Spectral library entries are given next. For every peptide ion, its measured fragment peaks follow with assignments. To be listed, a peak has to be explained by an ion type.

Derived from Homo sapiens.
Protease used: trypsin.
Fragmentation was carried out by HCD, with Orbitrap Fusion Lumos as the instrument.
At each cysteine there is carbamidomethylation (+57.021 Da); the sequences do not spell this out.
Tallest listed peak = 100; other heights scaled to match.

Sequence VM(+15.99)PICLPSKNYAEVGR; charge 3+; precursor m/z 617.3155
1393.6876[3] y_12
1233.6587[3] y_11
1120.5747[20] y_10
875.9351[1] y_15 2+
808.3970[3] y_7
802.4182[100] y_14 2+
793.9081[2] y_14-NH3 2+
753.8913[2] y_13 2+
697.3494[7] y_12 2+
694.3495[1] y_6
595.9829[3] precursor-CH4SO 3+
584.2930[6] y_15 3+
560.7926[2] y_10 2+
535.2811[6] y_14 3+
531.2886[2] y_5
484.2602[4] int(PICL)
460.2525[1] y_4
371.1752[6] int(PIC)
331.2099[2] y_3
274.1223[6] int(IC)
247.1114[25] b_2
246.1274[1] int(IC-CO)
211.1445[2] int(PI)
183.1493[3] int(PI-CO)
183.1130[3] b_2-CH4SO
How sure: 99%

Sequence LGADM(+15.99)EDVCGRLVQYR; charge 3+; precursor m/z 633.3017
892.9081[100] y_15 2+
864.3974[30] y_14 2+
860.9080[22] y_15-CH4SO 2+
832.3979[9] y_14-CH4SO 2+
828.8789[37] y_13 2+
797.3830[11] y_13-CH4SO 2+ iso1
796.8801[8] y_13-CH4SO 2+
771.3650[28] y_12 2+
739.8663[9] y_12-CH4SO 2+ iso1
739.3678[7] y_12-CH4SO 2+
697.8473[42] y_11 2+
688.8430[4] y_11-H2O 2+
627.6345[7] precursor-H2O 3+ iso1
627.2983[5] precursor-H2O 3+
611.9703[19] precursor-CH4SO 3+
595.6088[12] y_15 3+
576.6005[11] y_14 3+
575.8131[12] y_9 2+
552.9214[9] y_13 3+
526.2792[6] y_8 2+
357.1776[7] b_4
263.0689[3] int(DM(+15.99))
244.0932[3] int(GAD)
242.1497[6] b_3
175.1193[2] y_1
171.1128[18] b_2
How sure: 99%

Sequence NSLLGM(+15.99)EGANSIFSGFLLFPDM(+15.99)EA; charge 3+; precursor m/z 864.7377
1641.7694[7] b_16
1494.6823[11] b_15
1350.6388[6] b_13
1203.5699[19] b_12
1186.5431[8] b_12-NH3
1185.5579[8] b_12-H2O
1090.4858[22] b_11
1072.4740[7] b_11-H2O
890.4066[6] b_9 iso1
889.4038[6] b_9
838.3679[9] y_7
725.2827[54] y_6
661.2811[6] y_6-CH4SO
578.2139[100] y_5
560.2032[6] y_5-H2O
514.2148[15] y_5-CH4SO
489.1653[19] int(PDM(+15.99)E)
428.2509[14] b_4
405.2137[6] int(IFSG)
366.1335[7] y_3
360.1229[14] int(PDM(+15.99))
315.1668[21] b_3
297.1558[9] b_3-H2O
292.1288[6] int(FSG)
274.1185[7] int(FSG-H2O)
202.0817[4] b_2
201.0868[13] y_2-H2O
How sure: 99%

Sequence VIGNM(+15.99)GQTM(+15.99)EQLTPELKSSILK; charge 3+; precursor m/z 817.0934
1435.6532[7] b_13
1417.6437[5] b_13-H2O
1356.8031[5] y_12
1334.6051[5] b_12
1317.5883[3] b_12-NH3
1228.7531[15] y_11
1221.5266[10] b_11
1119.0623[96] y_20 2+
1115.6683[37] y_10
1110.5527[12] y_20-NH3 2+
1110.0520[5] y_20-H2O 2+
1093.4655[5] b_10
1091.0529[8] y_19 2+ iso1
1090.5551[5] y_19 2+
1087.0626[24] y_20-CH4SO 2+
1039.4978[17] b_19 2+ iso1
1038.9967[9] b_19 2+
1033.5303[16] y_18 2+
1014.6205[100] y_9
964.4245[6] b_9
960.0130[38] y_17 2+
931.5048[4] y_16 2+
928.0109[6] y_17-CH4SO 2+
922.9891[3] y_16-NH3 2+
867.4723[15] y_15 2+
811.4221[20] precursor-NH3 3+
811.0873[6] precursor-H2O 3+
795.7631[15] precursor-CH4SO 3+
788.5259[6] y_7
784.0728[22] y_21 3+
746.7126[43] y_20 3+ iso1
746.3783[25] y_20 3+
743.9337[5] y_13 2+ iso1
743.4294[5] y_13 2+
727.3706[9] y_19 3+
716.3415[6] b_7
678.9108[5] y_12 2+
675.4423[4] y_6
558.3378[11] y_10 2+
549.3375[4] y_10-H2O 2+
547.3462[5] y_5
531.2601[9] b_5
507.8144[38] y_9 2+
468.2825[3] int(PELK)
384.2249[5] b_4
371.2293[4] int(ELK)
319.1081[4] int(GNM(+15.99))
270.1815[3] b_3
260.1969[5] y_2
258.1086[3] int(EQ)
213.1599[24] b_2
185.1650[57] a_2
How sure: 99%